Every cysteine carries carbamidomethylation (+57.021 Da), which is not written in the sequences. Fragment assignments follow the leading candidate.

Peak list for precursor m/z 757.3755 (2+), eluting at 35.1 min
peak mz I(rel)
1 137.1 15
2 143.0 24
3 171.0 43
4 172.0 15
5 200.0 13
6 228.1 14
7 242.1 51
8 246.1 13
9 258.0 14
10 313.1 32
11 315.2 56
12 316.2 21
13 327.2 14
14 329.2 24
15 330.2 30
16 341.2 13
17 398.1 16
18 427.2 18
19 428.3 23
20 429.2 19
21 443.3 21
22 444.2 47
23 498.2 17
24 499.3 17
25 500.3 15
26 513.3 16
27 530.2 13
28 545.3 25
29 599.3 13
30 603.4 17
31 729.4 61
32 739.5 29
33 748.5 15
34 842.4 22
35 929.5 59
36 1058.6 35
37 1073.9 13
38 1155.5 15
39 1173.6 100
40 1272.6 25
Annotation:
* 513.3 = y4
* 729.4 = y6 +SE
* 842.4 = y7 +L
* 929.5 = y8 +S
* 1058.6 = y9 +E
* 1173.6 = y10 +D
* 1272.6 = y11 +V
* 171.0 = b2 +LG
* 242.1 = b3 +A
* 341.2 = b4 +V
* 137.1 = y1-18
* 1155.5 = y10-18
* 143.0 = a2
* 428.3 = a5
* 748.5 = p-18(2+)
Proposed peptide: LGAVDESLSEETQK(+8)
Confidence: 99%
Other contenders: none
Elemental formula: C56[13C]6H104N14[15N]2O27
Calculated mass: 1512.7399 Da
Precursor mass error: -2.3 ppm
Cleavages seen: 8 of 13
Observed mass: 1512.736 Da
Order taken from the database: L1-G2, S9-E10, E11-K14

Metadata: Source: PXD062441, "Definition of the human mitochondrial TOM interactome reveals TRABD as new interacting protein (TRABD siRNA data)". The sample was taken from Homo sapiens. Sample details: strain: HEK293 Flp-In T-REx; material: whole cell lysate; medium: SILAC DMEM high glucose with 10% dialyzed FBS; time: 72 h after siRNA transfection; silac mix: TRABD siRNA versus non-targeting siRNA. The digestion used trypsin. Instrument: Orbitrap Ascend, HCD. Low-resolution MS/MS; allow 0.5 m/z on fragment masses.